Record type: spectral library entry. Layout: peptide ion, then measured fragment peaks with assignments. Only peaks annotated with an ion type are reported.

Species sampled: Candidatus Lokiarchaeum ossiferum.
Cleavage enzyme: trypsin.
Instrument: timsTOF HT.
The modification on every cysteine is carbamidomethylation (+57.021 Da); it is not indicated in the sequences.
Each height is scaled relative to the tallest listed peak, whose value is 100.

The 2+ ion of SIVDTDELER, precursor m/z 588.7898
300.193[5] b3
304.161[2] y2
399.233[2] y3-18
417.244[3] y3
479.729[12] y8-18^2
488.733[5] y8^2
489.238[6] y8^2 isotope
498.255[1] b5-18
546.288[11] y4
579.790[1] precursor-18^2
580.291[1] precursor-18^2 isotope
631.289[1] b6
661.319[19] y5
744.355[2] y6-18
745.328[1] y6-17
762.360[41] y6
859.380[9] y7-18
860.361[2] y7-17
877.389[94] y7
958.441[8] y8-18
976.461[100] y8
P(correct): 99%